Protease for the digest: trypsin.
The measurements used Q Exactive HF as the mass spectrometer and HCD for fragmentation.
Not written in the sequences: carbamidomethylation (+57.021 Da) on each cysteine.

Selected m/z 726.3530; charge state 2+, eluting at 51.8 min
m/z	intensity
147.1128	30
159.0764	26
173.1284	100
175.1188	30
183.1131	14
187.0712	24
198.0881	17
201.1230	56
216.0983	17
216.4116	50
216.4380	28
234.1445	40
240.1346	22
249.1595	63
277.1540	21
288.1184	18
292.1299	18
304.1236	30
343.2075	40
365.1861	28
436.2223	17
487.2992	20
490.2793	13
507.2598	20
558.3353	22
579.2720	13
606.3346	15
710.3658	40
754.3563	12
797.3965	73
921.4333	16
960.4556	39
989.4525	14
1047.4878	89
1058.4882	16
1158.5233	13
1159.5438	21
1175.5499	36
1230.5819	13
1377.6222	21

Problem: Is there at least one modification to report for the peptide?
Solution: No, none to report.

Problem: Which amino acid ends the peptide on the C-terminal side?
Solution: R (arginine).

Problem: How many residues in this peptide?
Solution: Length: 12 residues.

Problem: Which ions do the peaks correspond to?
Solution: 175.12 y1 +R; 343.21 y3 +PA; 490.28 y4 +F; 710.37 y6 +GY; 797.40 y7 +S; 960.46 y8 +Y; 1047.49 y9 +S; 1175.55 y10 +Q; 277.15 b2 +LY; 1158.52 y10-NH3; 579.27 y10-H2O(2+); 249.16 a2

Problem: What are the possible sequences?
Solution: {"LYQSYSGYFPAR": "99%"}

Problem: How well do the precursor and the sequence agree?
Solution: Compared with the calculated m/z (726.3513), the error amounts to +2.3 ppm.

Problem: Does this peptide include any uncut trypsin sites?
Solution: Missed sites: 0.

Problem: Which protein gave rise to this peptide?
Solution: LOC790886 protein (LOC790886, A6QPD4), residues 33 to 44.

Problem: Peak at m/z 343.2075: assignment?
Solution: The peak at m/z 343.2075 belongs to y3, i.e. the last 3 residues (PAR), charge 1+.